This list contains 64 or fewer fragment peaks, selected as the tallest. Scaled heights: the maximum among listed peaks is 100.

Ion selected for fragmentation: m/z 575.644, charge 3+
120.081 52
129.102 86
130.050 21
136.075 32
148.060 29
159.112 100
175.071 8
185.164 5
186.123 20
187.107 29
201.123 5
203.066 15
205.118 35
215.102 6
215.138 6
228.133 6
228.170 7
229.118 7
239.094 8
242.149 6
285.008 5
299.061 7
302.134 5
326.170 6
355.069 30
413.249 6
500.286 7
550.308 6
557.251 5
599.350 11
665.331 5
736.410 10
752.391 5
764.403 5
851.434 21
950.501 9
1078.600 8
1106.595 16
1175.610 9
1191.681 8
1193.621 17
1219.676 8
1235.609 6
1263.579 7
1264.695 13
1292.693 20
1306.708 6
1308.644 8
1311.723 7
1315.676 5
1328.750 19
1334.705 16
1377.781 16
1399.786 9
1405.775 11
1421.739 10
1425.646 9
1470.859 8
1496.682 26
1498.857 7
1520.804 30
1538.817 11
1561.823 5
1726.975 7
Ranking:
- SVGKGAVHDVKDVLDSV 99%
Modified residues: none | Elemental formula: C74H125N21O26 | Matched intensity: 39% | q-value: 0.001 | Source protein: Dermcidin (DCD, P81605) | Protein positions: 93-109 | Organism: Homo sapiens | Measured neutral mass: 1723.910 Da | Peptide ends: one end was not made by the enzyme
Peak assignments:
159.112 a2
187.107 b2
205.118 y2
228.133 internal GAV
302.134 y3-H2O
500.286 b6
599.350 b7
736.410 b8
752.391 b15-NH3^2
851.434 b9
950.501 b10
1078.600 b11
1175.610 b12-H2O
1193.621 b12
1264.695 a13
1292.693 b13
1377.781 a14
1405.775 b14
1520.804 b15
1538.817 y15

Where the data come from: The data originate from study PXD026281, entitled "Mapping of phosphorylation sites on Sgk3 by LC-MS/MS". Source species: Homo sapiens. Recorded for this sample: strain: HEK 293T cells (expression host); material: purified recombinant Sgk3 protein; extract: GluC digest. The enzyme used for digestion was Glu-C. What were the spectra measured on? Q Exactive. Where isotope peaks gave a fragment's charge, it was converted to its singly charged m/z.